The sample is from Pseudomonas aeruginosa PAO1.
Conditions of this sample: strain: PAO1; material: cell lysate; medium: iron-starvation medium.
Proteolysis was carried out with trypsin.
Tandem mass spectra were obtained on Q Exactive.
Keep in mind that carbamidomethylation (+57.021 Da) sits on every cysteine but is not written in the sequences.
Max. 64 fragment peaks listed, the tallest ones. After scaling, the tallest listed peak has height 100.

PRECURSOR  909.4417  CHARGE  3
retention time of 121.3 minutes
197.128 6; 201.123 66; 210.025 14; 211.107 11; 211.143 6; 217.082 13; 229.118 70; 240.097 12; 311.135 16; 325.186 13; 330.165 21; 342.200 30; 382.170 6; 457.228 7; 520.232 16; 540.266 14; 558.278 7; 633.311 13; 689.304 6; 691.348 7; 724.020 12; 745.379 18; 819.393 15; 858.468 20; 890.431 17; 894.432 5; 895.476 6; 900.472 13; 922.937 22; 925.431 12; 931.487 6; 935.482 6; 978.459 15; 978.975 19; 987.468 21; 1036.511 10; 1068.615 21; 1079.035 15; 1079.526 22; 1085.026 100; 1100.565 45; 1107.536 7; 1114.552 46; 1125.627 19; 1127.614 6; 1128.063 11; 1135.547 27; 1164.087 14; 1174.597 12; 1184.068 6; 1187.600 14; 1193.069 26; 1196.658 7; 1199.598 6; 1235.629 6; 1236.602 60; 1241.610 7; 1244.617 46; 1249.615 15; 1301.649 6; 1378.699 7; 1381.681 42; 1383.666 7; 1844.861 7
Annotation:
520.232  y4
633.311  y5 +L
819.393  y6 +W
890.431  y7 +A
1100.565  y9 +PI
1187.600  y10 +S
1244.617  y11 +G
1381.681  y12 +H
691.348  y12++
894.432  y15++ +CFV
1844.861  y16 +G
922.937  y16++
1036.511  y18++ +VQ
1085.026  y19++ +P
1135.547  y20++ +T
1193.069  y21++ +D
1249.615  y22++ +L
229.118  b2 +EV
342.200  b3 +L
457.228  b4 +D
558.278  b5 +T
978.459  y17-NH3++
1184.068  y21-H2O++
211.107  b2-H2O
540.266  b5-H2O
201.123  a2
197.128  internal-PV
211.143  internal-PI
217.082  internal-DT
325.186  internal-PVQ
330.165  internal-LDT
689.304  internal-PVQGCF
Likeliest peptide: EVLDTPVQGCFVHGSPIAWLACNR
Confidence: very strong
Chemical formula: C120H184N34O35S2; Calculated mass: 2725.3105 Da; Precursor mass error: -2.6 ppm; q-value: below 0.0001; Organism: Pseudomonas aeruginosa; Neutral mass: 2725.303 Da